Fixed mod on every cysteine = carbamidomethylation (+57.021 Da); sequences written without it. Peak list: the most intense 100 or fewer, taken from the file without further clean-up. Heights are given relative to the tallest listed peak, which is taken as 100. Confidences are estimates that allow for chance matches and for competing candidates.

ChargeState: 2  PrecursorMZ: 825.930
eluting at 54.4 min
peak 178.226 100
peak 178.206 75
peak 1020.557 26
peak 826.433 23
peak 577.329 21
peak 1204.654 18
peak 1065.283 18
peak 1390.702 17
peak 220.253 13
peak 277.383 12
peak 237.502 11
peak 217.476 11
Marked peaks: 577.329 y5, 1020.557 y8, 1204.654 y10
Peptide call: M(+15.99)LGEALSK(+114.04)NPGYIK (uncertain, 60%)
Precursor neutral mass: 1649.845 Da

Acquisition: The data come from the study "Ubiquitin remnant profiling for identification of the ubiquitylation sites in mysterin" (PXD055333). Sample from Homo sapiens. Recorded for this sample: strain: HEK293T; material: cells; genotype: mysterin RING finger mutant (H4014N) overexpression; extract: K-ε-GG ubiquitin remnant peptide enrichment. Enzymatic digestion was performed using trypsin. Instrument: Orbitrap Fusion Lumos; fragmentation: HCD.